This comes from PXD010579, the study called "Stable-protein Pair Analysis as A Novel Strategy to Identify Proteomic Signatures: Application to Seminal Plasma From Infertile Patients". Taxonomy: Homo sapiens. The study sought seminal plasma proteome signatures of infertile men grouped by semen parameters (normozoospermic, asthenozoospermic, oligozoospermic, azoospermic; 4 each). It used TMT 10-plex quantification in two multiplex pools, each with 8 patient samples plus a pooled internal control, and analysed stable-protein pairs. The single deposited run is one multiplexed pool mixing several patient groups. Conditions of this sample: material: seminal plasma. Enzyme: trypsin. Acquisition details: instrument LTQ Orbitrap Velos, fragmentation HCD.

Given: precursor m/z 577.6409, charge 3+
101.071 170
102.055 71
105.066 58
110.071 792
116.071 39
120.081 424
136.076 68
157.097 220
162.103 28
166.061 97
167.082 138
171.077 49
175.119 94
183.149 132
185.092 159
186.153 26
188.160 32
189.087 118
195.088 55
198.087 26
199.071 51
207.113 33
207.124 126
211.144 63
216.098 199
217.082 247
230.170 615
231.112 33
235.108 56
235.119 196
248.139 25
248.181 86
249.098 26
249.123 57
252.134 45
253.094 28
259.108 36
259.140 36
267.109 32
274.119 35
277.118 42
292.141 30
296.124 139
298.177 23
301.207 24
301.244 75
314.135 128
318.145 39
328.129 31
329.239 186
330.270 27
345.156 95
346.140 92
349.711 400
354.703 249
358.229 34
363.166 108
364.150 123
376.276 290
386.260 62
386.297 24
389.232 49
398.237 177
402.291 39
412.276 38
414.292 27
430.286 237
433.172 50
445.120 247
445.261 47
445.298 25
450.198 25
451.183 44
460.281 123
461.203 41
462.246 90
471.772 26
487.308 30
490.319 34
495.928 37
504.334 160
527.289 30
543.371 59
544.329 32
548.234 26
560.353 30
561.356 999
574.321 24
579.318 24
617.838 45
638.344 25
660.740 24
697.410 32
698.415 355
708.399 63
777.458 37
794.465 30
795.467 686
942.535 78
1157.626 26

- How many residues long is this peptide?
  13 residues in total.

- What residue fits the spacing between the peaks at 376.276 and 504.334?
  It works out to 128.058, which fits glutamine (Q) (residue mass 128.059).

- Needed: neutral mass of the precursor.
  Neutral mass = 3 × (m/z − 1.00728) = 1729.901 Da.

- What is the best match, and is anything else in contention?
  LPSEFSQFPHGQK(tmt)
P(correct): 99%

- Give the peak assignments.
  {"y1": 376.276, "y2": 504.334, "y3": 561.356, "y4": 698.415, "y4++": 349.711, "y5": 795.467, "y5++": 398.237, "y6": 942.535, "y6++": 471.772, "y8": 1157.626, "y8++": 579.318, "b2": 211.144, "b3": 298.177, "y2-NH3": 487.308, "y3-NH3": 544.329, "y7-NH3++": 527.289, "a2": 183.149, "PS-CO internal": 157.097, "PS-H2O internal": 167.082, "PS internal": 185.092, "SE-CO internal": 189.087, "HG internal": 195.088, "SQ-H2O internal": 198.087, "SE-H2O internal": 199.071, "FS-CO internal": 207.113, "PH-CO internal": 207.124, "SQ internal": 216.098, "SE internal": 217.082, "FS internal": 235.108, "PH internal": 235.119, "EF-CO internal": 249.123, "EF-H2O internal": 259.108, "EF internal": 277.118, "PHG internal": 292.141, "PSE-H2O internal": 296.124, "PSE internal": 314.135, "FSQ-H2O internal": 345.156, "SEF-H2O internal": 346.140, "FSQ internal": 363.166, "SEF internal": 364.150, "SEFS internal": 451.183, "PSEF internal": 461.203, "PSEFS internal": 548.234, "immonium Q": 101.071, "immonium E": 102.055, "immonium H": 110.071, "immonium F": 120.081, "cleaved tag": 230.170}